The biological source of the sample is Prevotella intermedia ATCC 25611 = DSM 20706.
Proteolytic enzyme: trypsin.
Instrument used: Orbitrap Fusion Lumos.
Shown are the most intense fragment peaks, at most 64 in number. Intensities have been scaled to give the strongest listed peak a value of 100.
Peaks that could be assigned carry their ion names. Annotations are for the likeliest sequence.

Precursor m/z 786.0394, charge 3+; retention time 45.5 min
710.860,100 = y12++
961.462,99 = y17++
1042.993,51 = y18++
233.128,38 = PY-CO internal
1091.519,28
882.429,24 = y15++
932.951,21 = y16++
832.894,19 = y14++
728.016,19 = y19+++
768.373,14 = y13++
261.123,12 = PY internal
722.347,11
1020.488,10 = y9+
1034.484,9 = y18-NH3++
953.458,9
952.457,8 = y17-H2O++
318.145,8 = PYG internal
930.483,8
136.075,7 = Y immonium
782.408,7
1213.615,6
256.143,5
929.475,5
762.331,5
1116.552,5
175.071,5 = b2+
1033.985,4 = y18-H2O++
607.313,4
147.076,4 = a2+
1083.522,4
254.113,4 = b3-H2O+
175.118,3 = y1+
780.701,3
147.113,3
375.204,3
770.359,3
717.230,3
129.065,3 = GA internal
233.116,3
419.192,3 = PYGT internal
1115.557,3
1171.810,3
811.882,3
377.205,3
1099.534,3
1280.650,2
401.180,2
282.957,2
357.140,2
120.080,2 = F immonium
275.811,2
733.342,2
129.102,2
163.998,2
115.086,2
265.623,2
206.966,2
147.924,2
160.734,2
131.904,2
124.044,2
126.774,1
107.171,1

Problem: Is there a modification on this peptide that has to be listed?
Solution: Yes, modified as follows: carbamidomethylation on C17.

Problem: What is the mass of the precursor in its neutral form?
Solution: 2355.096 Da, i.e. (m/z − 1.00728) × 3.

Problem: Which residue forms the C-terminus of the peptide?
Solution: Arginine, symbol R.

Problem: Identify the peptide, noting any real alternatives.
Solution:
  SSPYGTVEDPFRPAELC(+57.02)FGAR, probability 99%